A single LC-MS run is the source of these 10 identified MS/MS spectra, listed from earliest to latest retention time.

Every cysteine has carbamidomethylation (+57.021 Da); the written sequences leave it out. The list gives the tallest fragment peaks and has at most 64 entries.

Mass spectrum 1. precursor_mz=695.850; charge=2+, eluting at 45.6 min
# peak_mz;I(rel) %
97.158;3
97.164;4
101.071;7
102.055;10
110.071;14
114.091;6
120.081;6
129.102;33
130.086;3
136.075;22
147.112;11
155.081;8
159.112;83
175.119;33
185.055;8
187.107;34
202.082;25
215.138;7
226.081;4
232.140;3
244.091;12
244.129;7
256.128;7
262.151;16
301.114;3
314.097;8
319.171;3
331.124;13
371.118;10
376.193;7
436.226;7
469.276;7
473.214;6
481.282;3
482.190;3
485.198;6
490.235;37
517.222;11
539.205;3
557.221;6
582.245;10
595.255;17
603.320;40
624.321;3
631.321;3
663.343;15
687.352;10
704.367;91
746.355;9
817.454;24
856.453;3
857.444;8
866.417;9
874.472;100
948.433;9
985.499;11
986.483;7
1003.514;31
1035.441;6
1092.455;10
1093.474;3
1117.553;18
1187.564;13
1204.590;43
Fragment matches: 102.055 [imm E], 159.112 [a2], 175.119 [y1], 187.107 [b2], 202.082 [int(SN)], 215.138 [int(LT)], 226.081 [int(NE-H2O)], 244.091 [int(NE)], 256.128 [b3-H2O], 262.151 [y2], 301.114 [int(NEG)], 331.124 [int(SNE)], 376.193 [y3], 473.214 [y4-NH3], 490.235 [y4], 517.222 [b5], 557.221 [b6-NH3], 603.320 [y5], 704.367 [y6], 817.454 [y7], 857.444 [y8-NH3], 874.472 [y8], 985.499 [y9-H2O], 986.483 [y9-NH3], 1003.514 [y9], 1117.553 [y10], 1187.564 [y11-NH3], 1204.590 [y11]
Leading candidate: SVSNEGLTLNNSR (99%)
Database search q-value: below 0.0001
Stretches of unproven order: S1-V2

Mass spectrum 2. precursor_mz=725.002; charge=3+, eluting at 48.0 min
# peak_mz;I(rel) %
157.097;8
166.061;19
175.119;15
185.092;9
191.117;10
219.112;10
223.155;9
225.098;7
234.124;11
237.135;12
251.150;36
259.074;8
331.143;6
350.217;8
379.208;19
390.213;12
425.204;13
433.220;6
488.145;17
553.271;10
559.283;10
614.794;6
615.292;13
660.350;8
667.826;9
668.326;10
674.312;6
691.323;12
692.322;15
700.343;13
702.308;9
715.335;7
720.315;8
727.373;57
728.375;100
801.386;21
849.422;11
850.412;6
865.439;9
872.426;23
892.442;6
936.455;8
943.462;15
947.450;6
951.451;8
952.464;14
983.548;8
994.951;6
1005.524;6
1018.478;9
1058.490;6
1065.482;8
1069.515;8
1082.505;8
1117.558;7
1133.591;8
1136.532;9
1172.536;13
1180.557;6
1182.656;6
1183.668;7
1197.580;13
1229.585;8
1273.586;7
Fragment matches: 157.097 [a2], 175.119 [y1], 185.092 [b2], 702.308 [b14-H2O(2+)], 849.422 [y8], 936.455 [y9], 951.451 [y18(2+)], 994.951 [y19(2+)], 1065.482 [y10], 1136.532 [y11], 1273.586 [y12]
Leading candidate: SPSANENSLHAESPGFSQASR (90%)
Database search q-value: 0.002
Stretches of unproven order: S1-P2, A4-L9, P14-S20
Looks chimeric with: EM[+15.9949]NDAATFYTNR, 2+, precursor 724.81. Ions: 553.271 [y4], 700.343 [y5], 801.386 [y6], 872.426 [y7], 943.462 [y8], 1058.490 [y9], 1172.536 [y10]

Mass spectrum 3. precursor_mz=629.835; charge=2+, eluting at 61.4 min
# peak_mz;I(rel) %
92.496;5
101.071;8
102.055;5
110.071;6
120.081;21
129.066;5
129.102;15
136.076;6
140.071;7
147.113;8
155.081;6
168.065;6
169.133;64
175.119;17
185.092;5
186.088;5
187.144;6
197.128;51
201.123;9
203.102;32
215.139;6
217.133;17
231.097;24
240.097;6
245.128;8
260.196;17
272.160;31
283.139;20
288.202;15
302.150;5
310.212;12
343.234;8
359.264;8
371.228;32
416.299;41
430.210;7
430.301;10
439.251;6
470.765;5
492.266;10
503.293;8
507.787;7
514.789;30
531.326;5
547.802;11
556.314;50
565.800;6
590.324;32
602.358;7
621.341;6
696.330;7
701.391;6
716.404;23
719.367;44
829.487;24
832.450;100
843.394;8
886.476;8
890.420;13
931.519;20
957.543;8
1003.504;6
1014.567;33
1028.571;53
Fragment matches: 101.071 [imm Q], 102.055 [imm E], 175.119 [y1], 203.102 [a2], 231.097 [b2], 310.212 [int(PVL)], 439.251 [int(EPVL)], 503.293 [y4], 514.789 [y9(2+)], 590.324 [y5], 719.367 [y6], 832.450 [y7], 931.519 [y8], 1028.571 [y9]
Leading candidate: TEPVLESSLQR (99%)
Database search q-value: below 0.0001
Stretches of unproven order: T1-E2, S8-Q10
Looks chimeric with: FPGQLNADLRK, 2+, precursor 629.85. Ions: 147.113 [y1], 245.128 [b2], 302.150 [b3], 416.299 [y3], 430.210 [b4], 531.326 [y4], 602.358 [y5], 716.404 [y6], 829.487 [y7], 843.394 [b8], 957.543 [y8], 1014.567 [y9]

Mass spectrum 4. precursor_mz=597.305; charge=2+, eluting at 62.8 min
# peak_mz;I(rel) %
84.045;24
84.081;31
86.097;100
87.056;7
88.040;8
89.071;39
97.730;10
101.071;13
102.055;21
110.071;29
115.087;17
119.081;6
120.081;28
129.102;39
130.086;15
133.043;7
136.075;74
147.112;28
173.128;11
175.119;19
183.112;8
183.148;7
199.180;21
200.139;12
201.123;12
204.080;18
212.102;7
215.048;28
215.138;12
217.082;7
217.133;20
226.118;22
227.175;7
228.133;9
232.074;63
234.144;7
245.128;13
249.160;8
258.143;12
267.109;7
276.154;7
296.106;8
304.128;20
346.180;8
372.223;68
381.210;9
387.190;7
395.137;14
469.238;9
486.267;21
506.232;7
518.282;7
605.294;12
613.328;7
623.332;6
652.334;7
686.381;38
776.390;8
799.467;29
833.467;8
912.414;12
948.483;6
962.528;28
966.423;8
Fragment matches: 84.045 [imm Q-NH3], 84.081 [imm K-NH3], 86.097 [imm L/I], 87.056 [imm N], 101.071 [imm Q], 129.102 [y1-H2O], 130.086 [y1-NH3], 133.043 [imm C(cam)], 136.075 [imm Y], 147.112 [y1], 173.128 [int(LS-CO)], 183.112 [int(LS-H2O)], 200.139 [int(IN-CO)], 201.123 [int(LS)], 204.080 [a2], 212.102 [int(NP)], 226.118 [int(PQ)], 228.133 [int(IN)], 232.074 [b2], 258.143 [y2-NH3], 372.223 [y3], 395.137 [b3], 469.238 [y4-NH3], 486.267 [y4], 686.381 [y6], 799.467 [y7], 962.528 [y8]
Leading candidate: ACYLSINPQK (99%)
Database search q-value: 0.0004
Stretches of unproven order: A1-C2, S5-I6, P8-Q9

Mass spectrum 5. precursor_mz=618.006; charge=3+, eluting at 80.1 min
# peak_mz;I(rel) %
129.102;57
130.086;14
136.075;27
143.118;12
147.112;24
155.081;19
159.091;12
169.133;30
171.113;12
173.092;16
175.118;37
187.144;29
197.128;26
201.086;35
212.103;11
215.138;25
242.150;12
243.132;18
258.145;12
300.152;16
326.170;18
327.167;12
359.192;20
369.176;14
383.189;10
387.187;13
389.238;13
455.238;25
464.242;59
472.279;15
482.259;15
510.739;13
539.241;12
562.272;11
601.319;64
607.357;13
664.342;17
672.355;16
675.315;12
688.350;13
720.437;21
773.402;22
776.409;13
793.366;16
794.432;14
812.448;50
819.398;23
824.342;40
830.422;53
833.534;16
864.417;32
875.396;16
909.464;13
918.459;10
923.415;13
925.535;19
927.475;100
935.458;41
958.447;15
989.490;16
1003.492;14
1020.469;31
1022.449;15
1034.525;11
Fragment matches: 129.102 [y1-H2O], 130.086 [y1-NH3], 147.112 [y1], 258.145 [y2-H2O], 326.170 [int(PVE)], 327.167 [int(PGTA)], 383.189 [int(PVEG)], 389.238 [y3], 455.238 [y9-H2O(2+)], 464.242 [y9(2+)], 539.241 [int(PGTAPD)], 601.319 [y5], 672.355 [y6], 773.402 [y7], 794.432 [b8-H2O], 812.448 [b8], 830.422 [y8], 909.464 [y9-H2O], 925.535 [b9], 927.475 [y9]
Leading candidate: LKTSPVEGLPGTAPDLEK (90%)
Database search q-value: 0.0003
Stretches of unproven order: L1-G8, P14-D15, L16-E17
Looks chimeric with: AEVAAEFLNDR, 2+, precursor 617.81. Ions: 175.118 [y1], 201.086 [b2], 300.152 [b3], 664.342 [y5], 864.417 [y7], 935.458 [y8], 1034.525 [y9]

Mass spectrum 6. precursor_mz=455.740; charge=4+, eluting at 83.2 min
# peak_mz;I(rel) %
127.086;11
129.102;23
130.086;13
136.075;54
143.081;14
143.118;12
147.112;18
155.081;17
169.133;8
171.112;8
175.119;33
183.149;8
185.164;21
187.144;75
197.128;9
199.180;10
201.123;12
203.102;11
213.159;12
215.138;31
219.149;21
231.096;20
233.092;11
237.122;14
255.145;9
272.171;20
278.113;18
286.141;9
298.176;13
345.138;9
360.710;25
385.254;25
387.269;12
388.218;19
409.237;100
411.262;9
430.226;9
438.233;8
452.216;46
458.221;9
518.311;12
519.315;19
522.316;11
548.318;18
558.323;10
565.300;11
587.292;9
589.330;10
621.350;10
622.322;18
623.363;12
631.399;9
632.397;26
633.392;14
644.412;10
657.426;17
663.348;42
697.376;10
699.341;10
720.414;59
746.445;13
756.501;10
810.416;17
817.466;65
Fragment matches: 143.081 [b2], 175.119 [y1], 345.138 [b4], 360.710 [y6(2+)], 385.254 [y3], 409.237 [y7(2+)], 430.226 [a5], 458.221 [b5], 522.316 [y4], 623.363 [y5], 720.414 [y6], 817.466 [y7]
Leading candidate: AASDIAMTELPPTHPIR (98%)
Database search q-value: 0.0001
Stretches of unproven order: S3-D4, A6-L10, P15-I16

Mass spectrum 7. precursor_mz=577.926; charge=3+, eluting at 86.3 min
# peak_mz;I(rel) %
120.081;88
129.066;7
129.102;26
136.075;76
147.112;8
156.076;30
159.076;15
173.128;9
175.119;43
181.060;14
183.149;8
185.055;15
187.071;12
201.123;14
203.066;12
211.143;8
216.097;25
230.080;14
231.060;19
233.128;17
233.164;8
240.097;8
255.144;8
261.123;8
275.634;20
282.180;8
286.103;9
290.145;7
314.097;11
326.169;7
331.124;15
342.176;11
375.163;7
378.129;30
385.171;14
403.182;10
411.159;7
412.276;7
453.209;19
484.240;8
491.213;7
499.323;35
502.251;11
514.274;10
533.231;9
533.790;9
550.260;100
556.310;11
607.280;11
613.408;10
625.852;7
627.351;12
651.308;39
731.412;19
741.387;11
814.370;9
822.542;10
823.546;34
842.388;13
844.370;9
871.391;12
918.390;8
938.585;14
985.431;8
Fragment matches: 120.081 [imm F], 136.075 [imm Y], 175.119 [y1], 203.066 [a2], 231.060 [b2], 233.128 [int(PY-CO)], 261.123 [int(PY)], 275.634 [y4(2+)], 290.145 [y2], 378.129 [b3], 453.209 [y3], 491.213 [b4], 533.231 [y4-NH3], 550.260 [y4], 651.308 [y5], 814.370 [y6], 871.391 [y7], 918.390 [b8], 985.431 [y8]
Leading candidate: DDFLQQNGYTPYDR (99%)
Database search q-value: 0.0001
Stretches of unproven order: none

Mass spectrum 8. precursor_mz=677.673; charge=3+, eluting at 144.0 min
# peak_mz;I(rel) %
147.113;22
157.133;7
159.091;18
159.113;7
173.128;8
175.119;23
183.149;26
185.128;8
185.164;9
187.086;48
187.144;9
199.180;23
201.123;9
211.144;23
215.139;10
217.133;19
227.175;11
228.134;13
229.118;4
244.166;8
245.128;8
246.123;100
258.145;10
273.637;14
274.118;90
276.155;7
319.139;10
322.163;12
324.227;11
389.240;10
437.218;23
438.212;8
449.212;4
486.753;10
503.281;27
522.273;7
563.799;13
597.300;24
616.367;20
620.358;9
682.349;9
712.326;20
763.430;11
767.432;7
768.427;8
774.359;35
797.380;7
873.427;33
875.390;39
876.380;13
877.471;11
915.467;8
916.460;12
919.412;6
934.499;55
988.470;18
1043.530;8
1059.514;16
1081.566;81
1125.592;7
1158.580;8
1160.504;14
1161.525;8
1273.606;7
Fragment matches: 175.119 [y1], 245.128 [y2-NH3], 273.637 [b5(2+)], 322.163 [b6(2+)], 437.218 [b8(2+)], 449.212 [b4], 486.753 [b9(2+)], 522.273 [b10(2+)], 597.300 [y5], 712.326 [y6], 774.359 [b7], 873.427 [b8], 875.390 [y7], 988.470 [y8], 1043.530 [b10], 1059.514 [y9], 1158.580 [y10]
Leading candidate: HVDPPPMVVALYDYTASR (99%)
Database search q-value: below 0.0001
Stretches of unproven order: H1-P4, Y14-S17
Looks chimeric with: SWFGNFINLEK, 2+, precursor 677.84. Ions: 147.113 [y1], 274.118 [b2], 276.155 [y2], 389.240 [y3], 503.281 [y4], 616.367 [y5], 763.430 [y6], 934.499 [y8], 1081.566 [y9]

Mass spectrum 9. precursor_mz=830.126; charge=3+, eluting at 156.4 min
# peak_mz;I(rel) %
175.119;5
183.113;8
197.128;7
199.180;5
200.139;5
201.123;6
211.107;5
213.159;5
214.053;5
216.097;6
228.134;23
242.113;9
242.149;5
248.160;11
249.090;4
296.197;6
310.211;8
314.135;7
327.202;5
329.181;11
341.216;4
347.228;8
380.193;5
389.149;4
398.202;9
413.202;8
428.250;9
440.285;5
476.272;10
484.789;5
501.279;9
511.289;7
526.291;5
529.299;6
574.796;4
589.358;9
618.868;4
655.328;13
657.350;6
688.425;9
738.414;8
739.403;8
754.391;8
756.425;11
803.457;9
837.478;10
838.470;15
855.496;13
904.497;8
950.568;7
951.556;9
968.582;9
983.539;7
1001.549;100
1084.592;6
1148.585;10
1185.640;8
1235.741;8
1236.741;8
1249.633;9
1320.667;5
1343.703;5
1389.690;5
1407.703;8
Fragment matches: 183.113 [int(SI-H2O)], 200.139 [a2], 201.123 [int(SI)], 211.107 [b2-NH3], 213.159 [int(VL)], 216.097 [int(NT)], 228.134 [b2], 242.149 [int(IQ)], 248.160 [y2], 249.090 [int(TM[+15.9949])], 314.135 [int(PTD)], 327.202 [int(QVV)], 329.181 [b3], 341.216 [int(IQV)], 347.228 [y3], 398.202 [b4-H2O], 413.202 [int(PTDV)], 428.250 [int(SIQV)], 440.285 [int(IQVV)], 476.272 [y4], 501.279 [y9(2+)], 511.289 [b5-H2O], 526.291 [int(PTDVL)], 529.299 [b5], 574.796 [y10(2+)], 589.358 [y5], 655.328 [int(PTDVLE)], 657.350 [b6], 688.425 [y6], 738.414 [b7-H2O], 739.403 [b7-NH3], 756.425 [b7], 803.457 [y7], 837.478 [b8-H2O], 838.470 [b8-NH3], 855.496 [b8], 904.497 [y8], 950.568 [b9-H2O], 951.556 [b9-NH3], 968.582 [b9], 983.539 [y9-H2O], 1001.549 [y9], 1084.592 [y10-CH4SO], 1148.585 [y10], 1185.640 [y11-CH4SO], 1249.633 [y11], 1320.667 [y12], 1343.703 [y13-CH4SO], 1389.690 [y13-H2O], 1407.703 [y13]
Leading candidate: LNTSIQVVLLSATM[+15.9949]PTDVLEVTK (99%)
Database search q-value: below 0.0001
Stretches of unproven order: L1-N2, S4-I5, T22-K23

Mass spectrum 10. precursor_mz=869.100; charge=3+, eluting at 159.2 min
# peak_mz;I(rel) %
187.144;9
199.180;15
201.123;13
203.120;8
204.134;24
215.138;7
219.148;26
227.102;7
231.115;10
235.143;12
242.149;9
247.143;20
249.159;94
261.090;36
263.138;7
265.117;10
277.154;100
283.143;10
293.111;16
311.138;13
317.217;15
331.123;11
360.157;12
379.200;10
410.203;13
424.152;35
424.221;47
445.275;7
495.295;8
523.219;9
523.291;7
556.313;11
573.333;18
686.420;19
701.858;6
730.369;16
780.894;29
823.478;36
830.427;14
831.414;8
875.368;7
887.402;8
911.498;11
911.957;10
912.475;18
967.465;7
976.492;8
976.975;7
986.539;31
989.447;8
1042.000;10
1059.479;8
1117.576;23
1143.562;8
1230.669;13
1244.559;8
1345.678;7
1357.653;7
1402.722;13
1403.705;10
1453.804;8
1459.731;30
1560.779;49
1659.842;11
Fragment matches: 201.123 [int(VT)], 203.120 [int(VM-CO)], 204.134 [y2], 219.148 [int(FV-CO)], 231.115 [int(VM)], 235.143 [int(YV-CO)], 242.149 [int(IQ)], 247.143 [int(FV)], 249.159 [a2], 261.090 [int(ME)], 263.138 [int(YV)], 265.117 [int(EY-CO)], 277.154 [b2], 283.143 [int(YF-CO)], 293.111 [int(EY)], 311.138 [int(YF)], 317.217 [y3], 331.123 [int(TGGD)], 360.157 [int(VME)], 410.203 [int(YFV)], 424.152 [int(MEY)], 424.221 [b3], 445.275 [y4], 495.295 [a4], 523.219 [int(VMEY)], 523.291 [b4], 556.313 [y5-NH3], 573.333 [y5], 686.420 [y6], 701.858 [y12(2+)], 730.369 [y13(2+)], 780.894 [y14(2+)], 823.478 [y7], 830.427 [y15(2+)], 911.957 [y16(2+)], 986.539 [y8], 1042.000 [y18(2+)], 1117.576 [y9], 1230.669 [y10], 1345.678 [y11], 1402.722 [y12], 1459.731 [y13], 1560.779 [y14], 1659.842 [y15]
Leading candidate: LYFVMEYVTGGDLMYHIQQLGK (99%)
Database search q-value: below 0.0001
Stretches of unproven order: L1-Y2, M5-E6, G21-K22

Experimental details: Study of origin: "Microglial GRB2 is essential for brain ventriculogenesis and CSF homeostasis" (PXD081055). The specimen is from Mus musculus. The study asks how loss of the adaptor protein GRB2 in microglia affects brain development and cerebrospinal fluid homeostasis. Whole brains from control (Grb2 fl/fl) mice and hydrocephalic mice with microglia-specific Grb2 deletion (Cx3cr1-Cre Grb2 fl/fl) were compared by label-free proteomics. Recorded for this sample: material: whole brain; genotype: wild type (Grb2 fl/fl control). The protease here was trypsin. Run on Q Exactive Plus, fragmented with HCD.